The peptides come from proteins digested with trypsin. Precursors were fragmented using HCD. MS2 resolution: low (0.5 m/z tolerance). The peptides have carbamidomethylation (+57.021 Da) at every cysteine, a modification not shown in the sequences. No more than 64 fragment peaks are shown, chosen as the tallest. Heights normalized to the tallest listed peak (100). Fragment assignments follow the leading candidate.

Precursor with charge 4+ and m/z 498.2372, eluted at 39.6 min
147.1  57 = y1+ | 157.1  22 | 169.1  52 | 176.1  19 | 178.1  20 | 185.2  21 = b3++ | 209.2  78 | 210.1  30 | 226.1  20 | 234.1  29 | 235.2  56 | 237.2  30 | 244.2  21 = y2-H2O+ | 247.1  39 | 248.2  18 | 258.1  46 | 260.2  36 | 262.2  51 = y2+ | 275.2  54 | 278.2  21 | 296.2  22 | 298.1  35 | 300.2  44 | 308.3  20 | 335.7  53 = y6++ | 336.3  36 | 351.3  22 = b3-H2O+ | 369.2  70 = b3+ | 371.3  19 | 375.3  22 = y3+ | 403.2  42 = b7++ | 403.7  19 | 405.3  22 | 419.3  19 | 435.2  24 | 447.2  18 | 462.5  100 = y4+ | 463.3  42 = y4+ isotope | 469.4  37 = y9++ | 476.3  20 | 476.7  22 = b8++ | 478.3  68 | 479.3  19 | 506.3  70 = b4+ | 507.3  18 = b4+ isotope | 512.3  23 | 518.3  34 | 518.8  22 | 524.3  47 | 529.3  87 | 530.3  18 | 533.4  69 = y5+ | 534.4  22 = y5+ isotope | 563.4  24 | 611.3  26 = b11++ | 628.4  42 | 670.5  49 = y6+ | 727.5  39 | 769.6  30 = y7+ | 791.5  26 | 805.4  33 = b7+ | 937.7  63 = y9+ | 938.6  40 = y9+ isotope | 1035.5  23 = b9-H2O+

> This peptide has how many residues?
Residue count: 18.

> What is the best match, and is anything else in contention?
ACHHPSDFTPAVHASLDK
Confidence: secure
Other candidates: n/a